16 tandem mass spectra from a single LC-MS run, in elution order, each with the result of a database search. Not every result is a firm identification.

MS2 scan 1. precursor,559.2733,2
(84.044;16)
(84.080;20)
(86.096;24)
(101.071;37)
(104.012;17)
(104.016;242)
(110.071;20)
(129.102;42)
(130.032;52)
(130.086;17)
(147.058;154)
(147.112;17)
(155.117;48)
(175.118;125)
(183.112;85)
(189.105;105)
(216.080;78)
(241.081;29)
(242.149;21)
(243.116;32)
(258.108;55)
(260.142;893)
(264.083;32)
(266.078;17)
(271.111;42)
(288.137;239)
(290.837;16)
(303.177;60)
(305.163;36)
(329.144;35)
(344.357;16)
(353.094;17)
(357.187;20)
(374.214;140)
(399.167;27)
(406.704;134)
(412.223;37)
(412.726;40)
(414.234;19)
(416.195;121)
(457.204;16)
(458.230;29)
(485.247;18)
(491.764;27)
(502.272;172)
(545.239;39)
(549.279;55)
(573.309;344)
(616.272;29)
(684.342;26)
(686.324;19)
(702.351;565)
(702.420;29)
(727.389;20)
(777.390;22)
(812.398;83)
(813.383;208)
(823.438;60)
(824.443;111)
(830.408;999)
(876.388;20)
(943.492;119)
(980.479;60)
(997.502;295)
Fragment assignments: 84.044 immonium E-H2O, 86.096 immonium L/I, 101.071 immonium Q, 147.058 a(1), 175.118 y(1), 242.149 int LQ, 258.108 int QE, 260.142 a(2), 288.137 b(2), 303.177 y(2), 329.144 int QEA, 357.187 y(3)-NH3, 374.214 y(3), 399.167 b(3)-NH3, 406.704 y(7)-H2O++, 416.195 b(3), 457.204 int QEAQ, 485.247 y(4)-NH3, 502.272 y(4), 545.239 b(4), 573.309 y(5), 616.272 b(5), 684.342 y(6)-H2O, 702.351 y(6), 812.398 y(7)-H2O, 813.383 y(7)-NH3, 830.408 y(7), 943.492 y(8)
Candidate: C(pam)LQEAQAQR
Estimated confidence: good, 90%
Alternative assignments: -
Molecular formula: C44H76N16O16S
Backbone bonds with an ion: 8 of 8
Taxon: Prevotella intermedia

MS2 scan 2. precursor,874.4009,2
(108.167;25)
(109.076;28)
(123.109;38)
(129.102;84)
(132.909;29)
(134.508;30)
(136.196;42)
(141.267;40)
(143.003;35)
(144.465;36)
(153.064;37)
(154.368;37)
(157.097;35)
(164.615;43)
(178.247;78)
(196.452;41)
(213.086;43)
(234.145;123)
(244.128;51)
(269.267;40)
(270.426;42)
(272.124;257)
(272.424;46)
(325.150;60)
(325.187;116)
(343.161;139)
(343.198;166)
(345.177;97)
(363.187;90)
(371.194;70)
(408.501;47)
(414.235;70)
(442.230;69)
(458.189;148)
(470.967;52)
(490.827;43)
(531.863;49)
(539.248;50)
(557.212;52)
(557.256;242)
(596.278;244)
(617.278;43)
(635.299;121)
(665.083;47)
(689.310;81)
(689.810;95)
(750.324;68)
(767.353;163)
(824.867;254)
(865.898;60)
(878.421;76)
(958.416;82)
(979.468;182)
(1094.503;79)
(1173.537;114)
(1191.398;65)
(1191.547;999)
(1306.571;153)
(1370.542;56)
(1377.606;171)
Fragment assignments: 129.102 y(1)-H2O, 157.097 int GV, 213.086 int DP, 234.145 y(2), 244.128 a(3), 272.124 b(3), 343.161 int N(deam)GVA, 343.198 a(4), 345.177 y(3)-H2O, 363.187 y(3), 371.194 b(4), 414.235 a(5), 442.230 b(5), 539.248 b(6)-H2O, 557.256 b(6), 596.278 y(11)++, 635.299 y(6), 689.310 y(13)++, 689.810 y(13)++ isotope, 750.324 y(7), 767.353 y(15)++, 824.867 y(16)++, 878.421 y(8), 979.468 y(9), 1094.503 y(10), 1173.537 y(11)-H2O, 1191.547 y(11), 1306.571 y(12), 1377.606 y(13)
Candidate: VN(deam)GVADPDTKDNSAESK
Estimated confidence: firm, 99%
Alternative assignments: -
Molecular formula: C70H114N20O32
Backbone bonds with an ion: 13 of 16

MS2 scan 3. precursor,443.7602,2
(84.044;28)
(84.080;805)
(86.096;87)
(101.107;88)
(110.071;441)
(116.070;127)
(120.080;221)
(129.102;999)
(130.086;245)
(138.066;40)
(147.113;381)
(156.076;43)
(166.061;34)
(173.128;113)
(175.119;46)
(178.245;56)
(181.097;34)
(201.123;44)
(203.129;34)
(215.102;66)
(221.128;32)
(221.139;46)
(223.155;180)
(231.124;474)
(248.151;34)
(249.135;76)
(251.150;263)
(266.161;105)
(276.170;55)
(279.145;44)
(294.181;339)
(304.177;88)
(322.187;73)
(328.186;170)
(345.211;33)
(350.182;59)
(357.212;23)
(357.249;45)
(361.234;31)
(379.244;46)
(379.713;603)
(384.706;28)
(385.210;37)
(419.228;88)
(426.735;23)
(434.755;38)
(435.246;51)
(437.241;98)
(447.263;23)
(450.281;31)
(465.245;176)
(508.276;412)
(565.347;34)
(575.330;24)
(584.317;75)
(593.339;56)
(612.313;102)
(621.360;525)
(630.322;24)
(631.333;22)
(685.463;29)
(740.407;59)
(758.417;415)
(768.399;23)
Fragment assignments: 84.080 immonium K-NH3, 86.096 immonium L/I, 101.107 a(1), 110.071 immonium H, 120.080 immonium F, 129.102 y(1)-H2O, 130.086 y(1)-NH3, 147.113 y(1), 215.102 int AE(me), 223.155 int HL-CO, 248.151 b(2)-H2O, 249.135 b(2)-NH3, 251.150 int HL, 266.161 b(2), 276.170 y(2)-H2O, 294.181 y(2), 322.187 int HLA, 328.186 int LAE(me), 361.234 b(3)-H2O, 379.244 b(3), 379.713 y(6)++, 419.228 y(3)-H2O, 434.755 parent-H2O++, 435.246 parent-NH3++, 437.241 y(3), 450.281 b(4), 465.245 int HLAE(me), 508.276 y(4), 565.347 a(5), 575.330 b(5)-H2O, 593.339 b(5), 621.360 y(5), 740.407 b(6), 758.417 y(6)
Candidate: KHLAE(me)FK
Estimated confidence: good, 90%
Alternative assignments: -
Molecular formula: C42H67N11O10
Backbone bonds with an ion: 6 of 6
Taxon: Prevotella intermedia

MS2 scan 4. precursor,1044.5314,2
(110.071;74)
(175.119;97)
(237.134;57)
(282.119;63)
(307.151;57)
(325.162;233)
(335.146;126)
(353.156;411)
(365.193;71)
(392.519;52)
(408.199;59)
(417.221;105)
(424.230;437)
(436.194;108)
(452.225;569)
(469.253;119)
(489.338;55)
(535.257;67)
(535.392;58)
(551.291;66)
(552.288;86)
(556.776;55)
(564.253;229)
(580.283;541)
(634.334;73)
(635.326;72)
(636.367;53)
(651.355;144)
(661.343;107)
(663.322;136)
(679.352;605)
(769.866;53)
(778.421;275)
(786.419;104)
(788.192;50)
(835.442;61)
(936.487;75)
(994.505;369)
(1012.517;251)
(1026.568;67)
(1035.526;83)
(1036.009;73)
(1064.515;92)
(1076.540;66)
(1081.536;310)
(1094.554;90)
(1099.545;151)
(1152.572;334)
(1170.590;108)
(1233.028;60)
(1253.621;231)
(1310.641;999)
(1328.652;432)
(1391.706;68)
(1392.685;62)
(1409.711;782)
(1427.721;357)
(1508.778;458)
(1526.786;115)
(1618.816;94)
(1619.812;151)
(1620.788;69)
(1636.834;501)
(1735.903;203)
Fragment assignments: 110.071 immonium H, 175.119 y(1), 237.134 int HV, 282.119 int GSH, 325.162 a(4), 335.146 b(4)-H2O, 353.156 b(4), 365.193 int HVQ, 417.221 y(3), 424.230 a(5), 452.225 b(5), 552.288 a(6), 580.283 b(6), 651.355 a(7), 661.343 b(7)-H2O, 679.352 b(7), 778.421 b(8), 786.419 y(8), 835.442 b(9), 936.487 b(10), 994.505 y(10), 1035.526 parent-H2O++, 1036.009 parent-NH3++, 1064.515 y(11)-NH3, 1076.540 b(12)-H2O, 1081.536 y(11), 1094.554 b(12), 1152.572 y(12), 1253.621 y(13), 1310.641 y(14), 1391.706 y(15)-H2O, 1392.685 y(15)-NH3, 1409.711 y(15), 1508.778 y(16), 1618.816 y(17)-H2O, 1619.812 y(17)-NH3, 1636.834 y(17), 1735.903 y(18)
Candidate: AGSHVQVVGTASPE(-h2o)GGAALNQR
Estimated confidence: good, 85%
Alternative assignments: -
Molecular formula: C87H142N30O30
Backbone bonds with an ion: 12 of 21

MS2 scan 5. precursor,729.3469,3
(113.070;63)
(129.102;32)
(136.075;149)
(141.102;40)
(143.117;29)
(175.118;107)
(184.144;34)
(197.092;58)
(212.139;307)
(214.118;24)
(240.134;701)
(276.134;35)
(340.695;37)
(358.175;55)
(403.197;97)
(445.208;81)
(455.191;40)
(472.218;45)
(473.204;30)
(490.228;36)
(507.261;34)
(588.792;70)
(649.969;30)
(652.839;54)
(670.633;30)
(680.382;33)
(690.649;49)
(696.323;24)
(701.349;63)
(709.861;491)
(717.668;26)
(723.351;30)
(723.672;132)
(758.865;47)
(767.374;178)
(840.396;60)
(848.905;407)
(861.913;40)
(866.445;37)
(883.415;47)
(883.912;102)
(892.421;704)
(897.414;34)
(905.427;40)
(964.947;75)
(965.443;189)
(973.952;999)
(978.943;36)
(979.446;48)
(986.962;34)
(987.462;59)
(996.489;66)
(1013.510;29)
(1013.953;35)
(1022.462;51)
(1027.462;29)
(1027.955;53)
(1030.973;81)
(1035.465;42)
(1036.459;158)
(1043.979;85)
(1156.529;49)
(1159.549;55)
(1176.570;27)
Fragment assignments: 136.075 immonium Y, 175.118 y(1), 212.139 a(2), 240.134 b(2), 340.695 y(5)++, 403.197 b(3), 472.218 b(4)-H2O, 473.204 b(4)-NH3, 490.228 b(4), 507.261 y(8)++, 588.792 y(9)++, 652.839 y(10)++, 680.382 y(5), 701.349 y(11)-NH3++, 709.861 y(11)++, 723.672 parent-NH3+++, 758.865 y(12)-NH3++, 767.374 y(12)++, 840.396 y(13)-NH3++, 848.905 y(13)++, 866.445 y(7), 883.415 y(14)-H2O++, 883.912 y(14)-NH3++, 892.421 y(14)++, 964.947 y(15)-H2O++, 965.443 y(15)-NH3++, 973.952 y(15)++, 996.489 y(8)-NH3, 1013.510 y(8), 1022.462 y(16)-NH3++, 1030.973 y(16)++, 1159.549 y(9)-NH3, 1176.570 y(9)
Candidate: (+26)-VNYSYDNKYFGEVSYRR
Estimated confidence: fair, 80%
Alternative assignments: -

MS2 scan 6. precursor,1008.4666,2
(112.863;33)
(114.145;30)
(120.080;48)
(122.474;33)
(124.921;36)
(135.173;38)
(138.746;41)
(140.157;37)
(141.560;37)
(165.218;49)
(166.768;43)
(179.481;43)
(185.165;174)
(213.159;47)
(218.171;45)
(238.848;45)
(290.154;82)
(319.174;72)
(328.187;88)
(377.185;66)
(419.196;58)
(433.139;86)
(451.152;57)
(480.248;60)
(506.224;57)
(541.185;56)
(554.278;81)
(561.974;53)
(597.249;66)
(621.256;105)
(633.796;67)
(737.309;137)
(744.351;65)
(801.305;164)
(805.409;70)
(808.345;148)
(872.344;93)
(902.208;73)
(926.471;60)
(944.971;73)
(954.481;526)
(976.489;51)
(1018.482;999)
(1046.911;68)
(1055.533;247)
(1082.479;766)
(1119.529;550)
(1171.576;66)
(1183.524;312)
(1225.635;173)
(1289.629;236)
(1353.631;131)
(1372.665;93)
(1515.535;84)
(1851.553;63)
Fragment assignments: 185.165 a(2), 213.159 b(2), 319.174 y(3), 328.187 b(3), 419.196 int M(ox)GLT, 451.152 int DTSM(ox), 801.305 y(7), 872.344 y(8), 1082.479 y(10), 1183.524 y(11), 1353.631 y(13)
Candidate: VIDTSM(ox)GLTPLAGM(diox)MMGSR
Estimated confidence: speculative, 15%
Alternative assignments: VIDTSM(ox)GLTPLAGMM(diox)MGSR (speculative, 15%); VIDTSM(ox)GLTPLAGMMM(diox)GSR (speculative, 10%)

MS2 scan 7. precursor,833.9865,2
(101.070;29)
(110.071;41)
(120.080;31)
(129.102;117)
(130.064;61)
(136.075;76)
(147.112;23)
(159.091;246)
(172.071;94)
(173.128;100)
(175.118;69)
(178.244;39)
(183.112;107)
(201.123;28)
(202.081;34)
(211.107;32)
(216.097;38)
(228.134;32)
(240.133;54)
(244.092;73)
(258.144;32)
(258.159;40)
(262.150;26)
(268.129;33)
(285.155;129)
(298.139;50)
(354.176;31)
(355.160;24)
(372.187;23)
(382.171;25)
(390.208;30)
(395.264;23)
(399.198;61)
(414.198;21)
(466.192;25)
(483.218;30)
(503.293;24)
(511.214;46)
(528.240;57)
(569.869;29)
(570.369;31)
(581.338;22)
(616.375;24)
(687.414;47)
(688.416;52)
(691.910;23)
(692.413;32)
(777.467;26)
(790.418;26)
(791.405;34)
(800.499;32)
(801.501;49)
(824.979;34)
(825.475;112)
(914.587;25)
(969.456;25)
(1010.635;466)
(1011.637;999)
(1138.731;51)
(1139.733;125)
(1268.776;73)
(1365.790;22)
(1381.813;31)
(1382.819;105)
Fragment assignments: 172.071 b(2), 175.118 y(1), 216.097 int AGS, 262.150 y(2), 268.129 b(3)-NH3, 285.155 b(3), 354.176 int NEK-H2O, 372.187 int NEK, 382.171 b(4)-NH3, 390.208 y(4), 395.264 int PIIA, 399.198 b(4), 414.198 int GLNE, 503.293 y(5), 511.214 b(5)-NH3, 528.240 b(5), 569.869 y(11)++, 570.369 y(11)++ isotope, 616.375 y(6), 687.414 y(7), 688.416 y(7) isotope, 800.499 y(8), 801.501 y(8) isotope, 824.979 parent-NH3++, 825.475 parent-NH3++ isotope, 1010.635 y(10), 1011.637 y(10) isotope, 1138.731 y(11), 1139.733 y(11) isotope, 1381.813 y(13), 1382.819 y(13) isotope
Candidate: NGLNEKPIIAILAGSR as its M+1 isotope
Estimated confidence: firm, 99%
Alternative assignments: -
Molecular formula: C73H128N22O22
Backbone bonds with an ion: 12 of 15

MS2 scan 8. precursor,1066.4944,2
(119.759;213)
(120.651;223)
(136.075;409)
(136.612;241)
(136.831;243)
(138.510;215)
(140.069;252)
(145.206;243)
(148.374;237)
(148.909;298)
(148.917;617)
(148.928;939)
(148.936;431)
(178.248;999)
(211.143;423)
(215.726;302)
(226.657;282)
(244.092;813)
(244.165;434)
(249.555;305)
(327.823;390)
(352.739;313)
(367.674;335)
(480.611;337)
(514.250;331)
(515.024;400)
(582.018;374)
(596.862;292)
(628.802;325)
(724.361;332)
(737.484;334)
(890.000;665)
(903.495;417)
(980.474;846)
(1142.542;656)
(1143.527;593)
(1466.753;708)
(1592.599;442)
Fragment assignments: 136.075 immonium Y, 244.092 b(2), 244.165 y(2), 628.802 y(11)++, 724.361 y(6), 980.474 y(9), 1143.527 y(10), 1466.753 y(13)
Candidate: DQYGDSPLLYGQAYTSQ(deam)PK
Estimated confidence: fair, 75%
Alternative assignments: DQYGDSPLLYGQ(deam)AYTSQPK (speculative, 10%)

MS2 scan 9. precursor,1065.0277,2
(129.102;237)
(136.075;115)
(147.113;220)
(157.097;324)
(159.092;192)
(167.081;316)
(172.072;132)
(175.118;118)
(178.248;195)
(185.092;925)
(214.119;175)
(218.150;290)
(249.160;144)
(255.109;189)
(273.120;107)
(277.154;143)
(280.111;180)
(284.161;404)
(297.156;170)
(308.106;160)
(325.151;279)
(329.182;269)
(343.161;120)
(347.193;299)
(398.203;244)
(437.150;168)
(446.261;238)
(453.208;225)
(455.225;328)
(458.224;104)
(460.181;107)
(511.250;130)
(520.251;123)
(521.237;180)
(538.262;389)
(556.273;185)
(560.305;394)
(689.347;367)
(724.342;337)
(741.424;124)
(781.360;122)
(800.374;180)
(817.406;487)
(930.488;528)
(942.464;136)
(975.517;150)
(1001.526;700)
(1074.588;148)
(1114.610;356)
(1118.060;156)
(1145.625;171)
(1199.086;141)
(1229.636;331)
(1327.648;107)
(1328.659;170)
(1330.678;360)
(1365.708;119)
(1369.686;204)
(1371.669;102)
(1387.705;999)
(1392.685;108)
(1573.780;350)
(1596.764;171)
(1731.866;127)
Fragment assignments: 129.102 y(1)-H2O, 147.113 y(1), 157.097 a(2), 159.092 immonium W, 167.081 b(2)-H2O, 172.072 int NG, 185.092 b(2), 214.119 int VN, 218.150 y(2), 255.109 int NGT-H2O, 273.120 int NGT, 284.161 b(3), 325.151 int ENV-H2O, 329.182 y(3)-H2O, 343.161 int ENV, 347.193 y(3), 398.203 b(4), 446.261 y(4), 455.225 b(5), 460.181 int WGTD, 538.262 b(6)-H2O, 556.273 b(6), 560.305 y(5), 689.347 y(6), 724.342 b(7)-H2O, 781.360 b(8)-H2O, 800.374 y(7)-NH3, 817.406 y(7), 930.488 y(8), 1001.526 y(9), 1114.610 y(10), 1229.636 y(11), 1330.678 y(12), 1369.686 y(13)-H2O, 1387.705 y(13), 1573.780 y(14), 1731.866 y(16)
Candidate: (ac)-AAVNGTWGTDIALQENVEAK
Estimated confidence: good, 85%
Alternative assignments: -
Molecular formula: C92H145N25O33
Backbone bonds with an ion: 18 of 19

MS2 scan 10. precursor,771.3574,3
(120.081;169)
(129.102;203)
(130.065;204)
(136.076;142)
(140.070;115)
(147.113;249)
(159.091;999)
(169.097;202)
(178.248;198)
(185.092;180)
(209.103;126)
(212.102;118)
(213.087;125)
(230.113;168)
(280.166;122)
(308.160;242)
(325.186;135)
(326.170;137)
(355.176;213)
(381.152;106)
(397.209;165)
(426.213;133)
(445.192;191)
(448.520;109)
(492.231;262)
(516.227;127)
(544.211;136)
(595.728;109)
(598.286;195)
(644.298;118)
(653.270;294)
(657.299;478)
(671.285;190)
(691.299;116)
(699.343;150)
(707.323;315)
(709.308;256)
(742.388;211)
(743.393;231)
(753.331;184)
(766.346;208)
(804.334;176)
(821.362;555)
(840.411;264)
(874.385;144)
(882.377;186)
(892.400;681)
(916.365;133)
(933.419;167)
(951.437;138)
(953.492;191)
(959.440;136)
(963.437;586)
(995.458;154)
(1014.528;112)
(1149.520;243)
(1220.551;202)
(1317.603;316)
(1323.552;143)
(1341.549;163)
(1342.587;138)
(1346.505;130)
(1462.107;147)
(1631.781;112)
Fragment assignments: 129.102 y(1)-H2O, 147.113 y(1), 159.091 immonium W, 169.097 int PA, 212.102 b(2)-H2O, 213.087 b(2)-NH3, 230.113 b(2), 325.186 b(3)-H2O, 326.170 b(3)-NH3, 355.176 int PAW, 397.209 b(4)-NH3, 426.213 int PAWA, 492.231 y(4), 657.299 y(18)+++, 707.323 y(6), 753.331 b(7), 804.334 y(7)-NH3, 821.362 y(7), 874.385 y(8)-H2O, 882.377 b(8), 892.400 y(8), 963.437 y(9), 995.458 b(9), 1149.520 y(10), 1220.551 y(11), 1317.603 y(12)
Candidate: QTLASDIEIPAWAANSQSEEK plus an aluminium ion in place of three protons (+23.958 Da), site not determined
Estimated confidence: good, 90%
Alternative assignments: -

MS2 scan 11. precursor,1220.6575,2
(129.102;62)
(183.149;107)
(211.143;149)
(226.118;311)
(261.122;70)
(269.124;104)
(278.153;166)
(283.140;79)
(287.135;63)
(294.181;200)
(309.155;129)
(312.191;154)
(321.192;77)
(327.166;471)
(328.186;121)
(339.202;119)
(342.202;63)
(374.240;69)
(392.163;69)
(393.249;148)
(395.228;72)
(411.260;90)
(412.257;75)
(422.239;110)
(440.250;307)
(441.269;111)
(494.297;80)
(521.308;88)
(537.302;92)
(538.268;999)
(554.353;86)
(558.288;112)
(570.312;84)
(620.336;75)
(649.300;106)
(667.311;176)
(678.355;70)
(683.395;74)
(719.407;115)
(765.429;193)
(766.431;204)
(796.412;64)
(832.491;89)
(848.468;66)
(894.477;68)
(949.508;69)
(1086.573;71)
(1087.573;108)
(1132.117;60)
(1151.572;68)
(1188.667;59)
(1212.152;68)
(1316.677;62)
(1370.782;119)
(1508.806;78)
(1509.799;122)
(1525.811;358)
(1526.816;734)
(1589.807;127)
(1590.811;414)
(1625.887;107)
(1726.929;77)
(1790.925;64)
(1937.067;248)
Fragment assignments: 129.102 y(1)-H2O, 183.149 a(2), 211.143 b(2), 321.192 b(3)-H2O, 339.202 b(3), 374.240 y(3), 412.257 a(4), 422.239 b(4)-H2O, 440.250 b(4), 521.308 y(4), 537.302 b(5), 765.429 y(6), 766.431 y(6) isotope, 832.491 b(8)-H2O, 848.468 y(7)-CH4SO, 949.508 y(8)-CH4SO, 1086.573 y(9)-CH4SO, 1087.573 y(9)-CH4SO isotope, 1525.811 y(13)-CH4SO, 1526.816 y(13)-CH4SO isotope, 1589.807 y(13), 1590.811 y(13) isotope
Candidate: IPQTPLTVPLTQHTM(ox)PFFNIK as its M+1 isotope
Estimated confidence: fair, 80%
Alternative assignments: -

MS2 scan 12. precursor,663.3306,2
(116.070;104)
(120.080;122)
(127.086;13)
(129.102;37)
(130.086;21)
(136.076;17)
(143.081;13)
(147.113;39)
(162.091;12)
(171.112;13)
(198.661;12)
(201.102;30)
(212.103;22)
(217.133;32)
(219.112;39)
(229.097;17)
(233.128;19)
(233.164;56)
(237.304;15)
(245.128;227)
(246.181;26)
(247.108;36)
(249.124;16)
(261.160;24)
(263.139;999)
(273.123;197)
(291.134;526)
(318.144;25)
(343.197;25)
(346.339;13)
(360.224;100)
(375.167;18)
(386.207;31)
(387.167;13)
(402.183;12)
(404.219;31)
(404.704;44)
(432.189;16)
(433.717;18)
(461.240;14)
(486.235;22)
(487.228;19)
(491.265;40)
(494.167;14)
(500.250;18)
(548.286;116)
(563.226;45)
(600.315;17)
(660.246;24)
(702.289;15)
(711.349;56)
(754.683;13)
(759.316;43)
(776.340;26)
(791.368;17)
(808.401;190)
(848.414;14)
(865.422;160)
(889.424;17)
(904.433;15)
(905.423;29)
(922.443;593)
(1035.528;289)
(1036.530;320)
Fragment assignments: 116.070 a(1), 120.080 immonium F, 129.102 y(1)-H2O, 130.086 y(1)-NH3, 136.076 immonium Y, 147.113 y(1), 171.112 int LG, 212.103 int GGP, 233.164 int FL-CO, 246.181 y(2), 261.160 int FL, 263.139 a(2), 273.123 b(2)-H2O, 291.134 b(2), 318.144 int GPY, 343.197 y(3)-NH3, 360.224 y(3), 375.167 int GGPY, 386.207 b(3)-H2O, 402.183 int GMNV, 404.219 b(3), 404.704 y(7)++, 461.240 b(4), 491.265 y(4), 500.250 b(5)-H2O, 548.286 y(5), 563.226 int PYGMN, 711.349 y(6), 791.368 y(7)-NH3, 808.401 y(7), 865.422 y(8), 905.423 y(9)-NH3, 922.443 y(9), 1035.528 y(10), 1036.530 y(10) isotope
Candidate: (ac)-TFLGGPYGMNVK
Estimated confidence: fair, 80%
Alternative assignments: -

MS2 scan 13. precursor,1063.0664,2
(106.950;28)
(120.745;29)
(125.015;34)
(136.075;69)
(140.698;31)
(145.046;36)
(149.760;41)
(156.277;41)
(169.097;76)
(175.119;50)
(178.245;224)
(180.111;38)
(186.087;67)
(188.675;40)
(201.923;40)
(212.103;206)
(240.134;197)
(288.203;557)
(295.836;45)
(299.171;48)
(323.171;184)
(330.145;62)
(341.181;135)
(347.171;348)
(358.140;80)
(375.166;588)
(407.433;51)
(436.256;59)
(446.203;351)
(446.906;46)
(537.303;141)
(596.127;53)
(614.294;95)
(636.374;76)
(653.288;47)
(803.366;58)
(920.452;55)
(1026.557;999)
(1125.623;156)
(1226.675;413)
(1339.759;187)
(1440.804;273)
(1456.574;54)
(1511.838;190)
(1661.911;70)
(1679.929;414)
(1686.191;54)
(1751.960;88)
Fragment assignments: 136.075 immonium Y, 169.097 int AP, 175.119 y(1), 212.103 b(2), 240.134 int APA, 288.203 y(2), 341.181 int PAAT, 347.171 a(3), 358.140 b(3)-NH3, 375.166 b(3), 446.203 b(4), 614.294 b(6), 1339.759 y(13), 1440.804 y(14), 1511.838 y(15), 1661.911 y(17)-H2O, 1679.929 y(17)
Candidate: (+26)-QGYAPAATVTVPAEAVAVDLR
Estimated confidence: tentative, 40%
Alternative assignments: -

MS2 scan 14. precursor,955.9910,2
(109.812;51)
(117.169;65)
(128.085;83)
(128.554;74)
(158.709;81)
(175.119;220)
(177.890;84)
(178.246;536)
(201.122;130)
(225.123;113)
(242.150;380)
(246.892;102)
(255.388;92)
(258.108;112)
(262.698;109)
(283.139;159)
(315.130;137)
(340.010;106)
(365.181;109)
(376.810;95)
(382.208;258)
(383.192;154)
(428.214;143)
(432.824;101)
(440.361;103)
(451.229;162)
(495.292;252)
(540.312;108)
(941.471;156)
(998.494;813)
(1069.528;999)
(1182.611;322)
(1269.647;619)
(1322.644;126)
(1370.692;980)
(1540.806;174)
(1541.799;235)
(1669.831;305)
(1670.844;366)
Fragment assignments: 175.119 y(1), 201.122 int SL, 225.123 b(2)-NH3, 242.150 b(2), 258.108 int QE, 315.130 int QEG, 428.214 b(4), 451.229 y(3), 941.471 y(7), 998.494 y(8), 1069.528 y(9), 1182.611 y(10), 1269.647 y(11), 1370.692 y(12), 1540.806 y(14), 1541.799 y(14) isotope, 1669.831 y(15), 1670.844 y(15) isotope
Candidate: IQEGITSLAGYAE(me)IFER
Estimated confidence: fair, 80%
Alternative assignments: -

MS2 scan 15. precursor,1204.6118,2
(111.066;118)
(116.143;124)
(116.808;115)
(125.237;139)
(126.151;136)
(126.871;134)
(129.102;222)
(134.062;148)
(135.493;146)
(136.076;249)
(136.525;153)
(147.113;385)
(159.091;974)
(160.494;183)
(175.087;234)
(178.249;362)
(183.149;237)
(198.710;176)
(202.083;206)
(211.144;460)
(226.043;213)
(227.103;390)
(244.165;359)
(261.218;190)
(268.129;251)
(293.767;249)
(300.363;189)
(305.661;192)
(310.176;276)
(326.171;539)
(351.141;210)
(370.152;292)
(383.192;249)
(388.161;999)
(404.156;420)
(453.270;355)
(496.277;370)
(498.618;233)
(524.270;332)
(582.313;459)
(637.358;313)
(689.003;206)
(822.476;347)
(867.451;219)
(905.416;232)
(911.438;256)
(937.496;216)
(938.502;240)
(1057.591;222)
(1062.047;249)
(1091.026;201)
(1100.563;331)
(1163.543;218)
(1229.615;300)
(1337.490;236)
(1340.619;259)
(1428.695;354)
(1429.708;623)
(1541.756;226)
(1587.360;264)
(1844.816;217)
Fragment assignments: 129.102 y(1)-H2O, 136.076 immonium Y, 147.113 y(1), 268.129 b(3)-H2O, 310.176 y(2), 383.192 b(4), 453.270 int PILE, 496.277 b(5), 524.270 y(4), 582.313 int PILEE, 637.358 y(5), 822.476 y(7), 867.451 b(8), 937.496 y(8), 938.502 y(8) isotope, 1062.047 y(18)++, 1100.563 y(9), 1229.615 y(10), 1340.619 y(11)-NH3, 1428.695 y(12)
Candidate: (ac)-ATAPILEEIAQEYDGKIDVYK
Estimated confidence: fair, 65%
Alternative assignments: -

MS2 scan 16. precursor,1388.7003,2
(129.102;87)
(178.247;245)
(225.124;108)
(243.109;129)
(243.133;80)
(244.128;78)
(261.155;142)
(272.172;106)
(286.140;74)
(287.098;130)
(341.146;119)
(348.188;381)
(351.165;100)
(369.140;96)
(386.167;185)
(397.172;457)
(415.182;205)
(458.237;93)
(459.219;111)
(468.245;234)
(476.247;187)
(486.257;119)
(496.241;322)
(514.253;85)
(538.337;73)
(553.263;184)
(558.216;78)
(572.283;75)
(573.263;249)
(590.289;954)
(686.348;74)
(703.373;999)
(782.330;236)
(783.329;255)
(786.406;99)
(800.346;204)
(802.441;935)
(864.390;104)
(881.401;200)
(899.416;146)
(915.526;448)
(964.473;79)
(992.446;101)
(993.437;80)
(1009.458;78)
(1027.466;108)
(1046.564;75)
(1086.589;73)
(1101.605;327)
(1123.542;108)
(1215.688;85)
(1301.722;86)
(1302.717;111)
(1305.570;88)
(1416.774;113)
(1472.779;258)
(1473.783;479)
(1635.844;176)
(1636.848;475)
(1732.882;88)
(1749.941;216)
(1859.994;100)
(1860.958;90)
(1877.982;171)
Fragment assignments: 129.102 y(1)-H2O, 225.124 b(2)-H2O, 243.109 int NQ, 243.133 b(2), 244.128 y(2)-NH3, 261.155 y(2), 286.140 int LGD, 287.098 int GND, 348.188 y(3), 386.167 int DVGN, 397.172 b(4)-H2O, 415.182 b(4), 458.237 y(4)-H2O, 459.219 y(4)-NH3, 476.247 y(4), 486.257 a(5), 496.241 b(5)-H2O, 514.253 b(5), 553.263 b(6)-H2O, 572.283 y(5)-H2O, 573.263 y(5)-NH3, 590.289 y(5), 686.348 y(6)-NH3, 703.373 y(6), 782.330 b(8)-H2O, 800.346 b(8), 802.441 y(7), 881.401 b(9)-H2O, 899.416 b(9), 915.526 y(8), 1009.458 b(10)-H2O, 1027.466 b(10), 1101.605 y(9), 1123.542 b(11)-NH3, 1301.722 y(11), 1302.717 y(11) isotope, 1473.783 y(13), 1636.848 y(14), 1732.882 y(15)-NH3, 1749.941 y(15), 1860.958 y(16)-NH3, 1877.982 y(16)
Candidate: ELGDVGNDVQIYGN(deam)SLWIVINQSNK
Estimated confidence: fair, 80%
Alternative assignments: ELGDVGNDVQIYGNSLWIVINQSNK as its M+1 isotope (speculative, 10%)

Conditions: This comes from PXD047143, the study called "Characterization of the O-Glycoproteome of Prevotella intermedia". Origin (species): Prevotella intermedia ATCC 25611 = DSM 20706. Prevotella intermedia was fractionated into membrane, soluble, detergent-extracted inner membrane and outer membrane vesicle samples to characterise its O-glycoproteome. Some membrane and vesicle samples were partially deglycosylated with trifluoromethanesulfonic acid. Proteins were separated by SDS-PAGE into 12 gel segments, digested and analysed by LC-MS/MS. The sample: strain: ATCC 25611. Digestion: trypsin. The instrument in this experiment was Orbitrap Fusion Lumos.